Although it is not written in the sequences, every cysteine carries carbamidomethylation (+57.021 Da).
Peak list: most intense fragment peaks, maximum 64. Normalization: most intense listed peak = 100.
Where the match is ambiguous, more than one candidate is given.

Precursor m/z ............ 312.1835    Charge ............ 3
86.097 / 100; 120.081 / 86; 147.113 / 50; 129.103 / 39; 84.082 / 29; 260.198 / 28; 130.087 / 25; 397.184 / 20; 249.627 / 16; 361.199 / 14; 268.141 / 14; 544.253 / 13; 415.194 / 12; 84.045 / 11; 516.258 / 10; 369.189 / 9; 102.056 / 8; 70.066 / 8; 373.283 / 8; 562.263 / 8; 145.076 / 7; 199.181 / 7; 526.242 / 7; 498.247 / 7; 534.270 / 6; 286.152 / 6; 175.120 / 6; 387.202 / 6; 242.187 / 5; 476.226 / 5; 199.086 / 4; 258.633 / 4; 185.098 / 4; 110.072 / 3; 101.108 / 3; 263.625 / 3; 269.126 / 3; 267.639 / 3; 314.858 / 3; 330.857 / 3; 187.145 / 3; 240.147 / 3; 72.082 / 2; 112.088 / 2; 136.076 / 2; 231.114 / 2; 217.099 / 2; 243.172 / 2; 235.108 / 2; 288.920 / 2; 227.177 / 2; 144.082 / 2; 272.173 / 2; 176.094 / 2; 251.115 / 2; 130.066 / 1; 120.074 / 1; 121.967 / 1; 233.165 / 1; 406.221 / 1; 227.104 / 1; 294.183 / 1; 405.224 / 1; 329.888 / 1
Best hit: EREFLLK
Estimated probability: 0.80
Lower-ranked matches: EREFLIK (confidence 0.15)
The I/L forms fit the peaks equally well.
Measured neutral mass: 933.529 Da
What each peak is, assuming the first: y1+ (147.113) | y2+ (260.198) | y3+ (373.283) | y3++ (187.145) | b2+ (286.152) | b3+ (415.194) | b4+ (562.263) | y1-H2O+ (129.103) | y1-NH3+ (130.087) | y2-H2O+ (242.187) | y2-NH3+ (243.172) | b2-H2O+ (268.141) | b2-NH3+ (269.126) | b3-H2O+ (397.184) | b4-H2O+ (544.253) | a1+ (102.056) | a3+ (387.202) | a4+ (534.270) | LL-CO internal (199.181) | LL internal (227.177) | E-H2O immonium (84.045) | K-NH3 immonium (84.082) | L/I immonium (86.097) | K immonium (101.108) | R-NH3 immonium (112.088) | F immonium (120.081)

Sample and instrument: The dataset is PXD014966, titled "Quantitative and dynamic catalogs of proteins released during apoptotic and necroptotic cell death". Species sampled: Homo sapiens. The digestion used trypsin. Fragmented using HCD.